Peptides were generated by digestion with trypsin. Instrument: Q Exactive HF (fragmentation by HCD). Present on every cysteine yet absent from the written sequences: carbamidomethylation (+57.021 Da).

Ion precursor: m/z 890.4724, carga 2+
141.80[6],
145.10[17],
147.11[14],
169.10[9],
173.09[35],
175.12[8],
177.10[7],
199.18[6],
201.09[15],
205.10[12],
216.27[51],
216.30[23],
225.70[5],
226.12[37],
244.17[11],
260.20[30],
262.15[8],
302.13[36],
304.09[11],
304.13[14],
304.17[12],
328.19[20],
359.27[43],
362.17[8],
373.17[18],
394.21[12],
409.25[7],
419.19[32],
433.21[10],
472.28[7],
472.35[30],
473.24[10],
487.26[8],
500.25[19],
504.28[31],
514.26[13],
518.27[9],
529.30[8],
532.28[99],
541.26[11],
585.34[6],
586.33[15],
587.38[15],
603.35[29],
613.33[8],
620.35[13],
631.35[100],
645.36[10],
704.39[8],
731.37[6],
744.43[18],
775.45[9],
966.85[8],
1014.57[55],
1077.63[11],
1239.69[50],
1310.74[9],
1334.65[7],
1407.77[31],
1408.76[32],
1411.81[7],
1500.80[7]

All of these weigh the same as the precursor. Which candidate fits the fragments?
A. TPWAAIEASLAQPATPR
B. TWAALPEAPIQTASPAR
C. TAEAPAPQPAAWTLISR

C. Count of matched b and y ions: 1 for A, 1 for B and 13 for C.

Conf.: 99%
Marked peaks:
y1	175.12
y2	262.15
y6	775.45
y9	1014.57
y11	1239.69
y11(2+)	620.35
y12	1310.74
y13	1407.77
y13(2+)	704.39
b2	173.09
b3	302.13
b4	373.17
b6	541.26
b15-H2O	1500.80
a2	145.10
internal PAPQ	394.21